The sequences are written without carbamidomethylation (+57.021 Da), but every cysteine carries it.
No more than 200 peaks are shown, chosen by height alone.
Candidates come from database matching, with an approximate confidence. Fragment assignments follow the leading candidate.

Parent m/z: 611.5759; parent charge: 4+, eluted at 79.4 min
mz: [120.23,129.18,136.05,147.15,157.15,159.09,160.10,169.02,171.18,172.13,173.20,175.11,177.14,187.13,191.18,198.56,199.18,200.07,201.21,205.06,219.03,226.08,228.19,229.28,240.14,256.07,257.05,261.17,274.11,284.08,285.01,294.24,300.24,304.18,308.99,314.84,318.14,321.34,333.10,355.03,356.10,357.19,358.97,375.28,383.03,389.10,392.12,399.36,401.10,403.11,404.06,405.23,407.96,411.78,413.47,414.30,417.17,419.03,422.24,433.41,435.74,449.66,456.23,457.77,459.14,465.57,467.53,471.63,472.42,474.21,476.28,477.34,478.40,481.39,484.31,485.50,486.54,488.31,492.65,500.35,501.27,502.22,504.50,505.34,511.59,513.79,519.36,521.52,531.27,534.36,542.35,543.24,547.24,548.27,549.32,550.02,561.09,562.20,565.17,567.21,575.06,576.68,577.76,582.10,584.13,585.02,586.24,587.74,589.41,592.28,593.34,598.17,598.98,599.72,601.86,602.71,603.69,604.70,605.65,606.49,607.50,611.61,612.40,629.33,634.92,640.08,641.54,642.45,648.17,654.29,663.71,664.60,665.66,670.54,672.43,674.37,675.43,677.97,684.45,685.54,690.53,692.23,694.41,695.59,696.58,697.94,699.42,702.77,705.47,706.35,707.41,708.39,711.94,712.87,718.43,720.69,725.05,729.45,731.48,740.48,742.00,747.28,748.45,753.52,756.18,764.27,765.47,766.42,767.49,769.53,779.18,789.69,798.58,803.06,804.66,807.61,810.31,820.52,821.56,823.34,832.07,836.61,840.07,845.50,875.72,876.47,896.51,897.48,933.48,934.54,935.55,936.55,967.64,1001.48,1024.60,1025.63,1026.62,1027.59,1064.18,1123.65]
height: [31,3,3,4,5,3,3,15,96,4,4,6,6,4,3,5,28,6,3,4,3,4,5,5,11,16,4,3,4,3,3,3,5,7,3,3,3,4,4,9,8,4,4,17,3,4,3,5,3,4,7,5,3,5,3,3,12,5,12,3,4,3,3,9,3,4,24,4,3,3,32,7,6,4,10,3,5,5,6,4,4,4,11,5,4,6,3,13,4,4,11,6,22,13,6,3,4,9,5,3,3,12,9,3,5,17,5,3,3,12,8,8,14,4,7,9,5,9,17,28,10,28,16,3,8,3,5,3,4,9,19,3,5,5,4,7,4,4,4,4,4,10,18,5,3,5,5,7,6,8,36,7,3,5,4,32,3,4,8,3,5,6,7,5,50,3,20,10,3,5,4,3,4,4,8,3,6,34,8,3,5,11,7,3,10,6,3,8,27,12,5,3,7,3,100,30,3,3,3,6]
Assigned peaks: 175.11 is y1, 476.28 is y4, 547.24 is y5, 694.41 is y6, 765.47 is y7, 933.48 is y9, 699.42 is b6, 897.48 is b8, 542.35 is b10^2, 598.98 is b11^2, 663.71 is b12^2, 720.69 is b13^2, 756.18 is b14^2, 875.72 is b17^2, 120.23 is imm F, 477.34 is y4 isotope, 695.59 is y6 isotope, 766.42 is y7 isotope, 934.54 is y9 isotope
Likeliest peptide: VKAREDVVEGLENAPAAFAGMLR, 0.99
Formula: C106H175N31O33S
Calculated monoisotopic mass: 2442.2689 Da
Mass error: +2.3 ppm
Cleavages seen: 12 of 22
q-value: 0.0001
Order not fixed by the main ion series: V1-D6, E9-G10, P15-A16, G20-L22

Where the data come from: The specimen is from Methylorubrum extorquens PA1. Experimental condition: strain: PA1; material: bacterial cells; setting: in planta (Arabidopsis thaliana phyllosphere). Digestion was done with trypsin. Note that the data were acquired on Orbitrap Fusion with HCD fragmentation. Low-resolution MS/MS; allow 0.5 m/z on fragment masses.